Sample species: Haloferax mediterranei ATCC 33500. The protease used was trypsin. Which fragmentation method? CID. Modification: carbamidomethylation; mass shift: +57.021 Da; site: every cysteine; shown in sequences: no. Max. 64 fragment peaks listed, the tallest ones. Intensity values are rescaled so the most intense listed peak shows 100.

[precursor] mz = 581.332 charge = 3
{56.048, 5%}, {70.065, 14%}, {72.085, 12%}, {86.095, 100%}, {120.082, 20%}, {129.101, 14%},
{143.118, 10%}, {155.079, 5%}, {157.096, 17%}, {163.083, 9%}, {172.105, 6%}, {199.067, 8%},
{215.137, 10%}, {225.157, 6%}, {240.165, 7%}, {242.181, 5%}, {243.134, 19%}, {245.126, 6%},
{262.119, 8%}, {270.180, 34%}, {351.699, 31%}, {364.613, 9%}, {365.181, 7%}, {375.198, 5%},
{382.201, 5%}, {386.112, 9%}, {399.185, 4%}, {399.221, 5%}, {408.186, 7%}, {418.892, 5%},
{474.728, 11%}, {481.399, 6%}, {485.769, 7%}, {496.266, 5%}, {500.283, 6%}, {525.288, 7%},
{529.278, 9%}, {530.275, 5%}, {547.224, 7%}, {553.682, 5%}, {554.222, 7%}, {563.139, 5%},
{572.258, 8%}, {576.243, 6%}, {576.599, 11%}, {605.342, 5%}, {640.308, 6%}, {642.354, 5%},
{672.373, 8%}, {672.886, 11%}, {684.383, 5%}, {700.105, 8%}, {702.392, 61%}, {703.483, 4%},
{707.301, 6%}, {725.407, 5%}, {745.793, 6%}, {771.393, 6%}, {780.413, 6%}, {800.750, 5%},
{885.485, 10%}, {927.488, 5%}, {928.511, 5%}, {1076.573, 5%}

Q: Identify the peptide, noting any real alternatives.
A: (carb)-LLEPGINFIPPFVSR (fairly confident, 85%)

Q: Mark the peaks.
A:
- imm L/I, 86.10
- y6, 702.39
- b2, 270.18
- y6(2+), 351.70
- imm F, 120.08
- LE internal, 243.13
- b1, 157.10
- a1, 129.10
- imm P, 70.07
- LE-CO internal, 215.14
- PGINF internal, 529.28
- NF internal, 262.12
- y12(2+), 672.37
- y3-H2O(2+), 172.11
- b7, 780.41
- y2-NH3, 245.13
- y5, 605.34
- PG internal, 155.08
- b8, 927.49
- b3, 399.22
- INF internal, 375.20
- PGINFI internal, 642.35
- y9, 1076.57
- y6-H2O, 684.38

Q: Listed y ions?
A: y5, y6, y9 and y12.

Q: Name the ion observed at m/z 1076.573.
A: m/z 1076.573 is assigned as y9, that is, the last 9 residues (NFIPPFVSR), charge 1+.

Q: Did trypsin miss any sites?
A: No, none.